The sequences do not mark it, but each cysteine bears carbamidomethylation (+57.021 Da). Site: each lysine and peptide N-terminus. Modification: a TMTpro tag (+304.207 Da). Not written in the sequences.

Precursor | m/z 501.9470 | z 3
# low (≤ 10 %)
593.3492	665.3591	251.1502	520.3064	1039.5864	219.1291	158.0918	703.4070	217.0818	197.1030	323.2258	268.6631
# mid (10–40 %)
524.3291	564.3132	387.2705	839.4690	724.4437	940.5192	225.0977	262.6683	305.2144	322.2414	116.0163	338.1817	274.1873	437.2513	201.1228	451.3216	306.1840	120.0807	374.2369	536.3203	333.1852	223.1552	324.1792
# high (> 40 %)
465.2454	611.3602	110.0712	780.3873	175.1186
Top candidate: CVTDISHLVR
Probability: 99%
Formula: C58[13C]7H111N17[15N]2O19S
Precursor error: -0.5 ppm
Cleavages seen: 9 of 9
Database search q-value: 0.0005
Protein match: Nuclear autoantigenic sperm protein (NASP, P49321)
Residues: 708-717
Taxon: Homo sapiens
Cleavage: one end was not made by the enzyme
Order not shown by the fragments: none
Interpreted peaks: 110.0712 -> imm. H, 158.0918 -> y1-NH3, 175.1186 -> y1, 197.1030 -> SH-CO internal, 201.1228 -> VT internal, 217.0818 -> TD internal, 223.1552 -> HL-CO internal, 225.0977 -> SH internal, 251.1502 -> HL internal, 262.6683 -> y4++, 274.1873 -> y2, 305.2144 -> whole tag, 306.1840 -> y5++, 338.1817 -> ISH internal, 387.2705 -> y3, 437.2513 -> a1, 465.2454 -> b1, 524.3291 -> y4, 536.3203 -> a2, 564.3132 -> b2, 593.3492 -> y5-H2O, 611.3602 -> y5, 665.3591 -> b3, 724.4437 -> y6, 780.3873 -> b4, 839.4690 -> y7, 940.5192 -> y8, 1039.5864 -> y9

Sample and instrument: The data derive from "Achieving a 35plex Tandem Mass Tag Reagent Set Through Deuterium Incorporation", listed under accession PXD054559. The sample derives from Homo sapiens. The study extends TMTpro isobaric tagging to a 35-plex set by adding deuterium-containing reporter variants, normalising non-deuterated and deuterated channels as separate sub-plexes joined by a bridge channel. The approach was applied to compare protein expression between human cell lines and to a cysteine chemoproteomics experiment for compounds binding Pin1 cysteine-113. Conditions of this sample: material: cells. Proteolysis: trypsin. The experiment used HCD for fragmentation.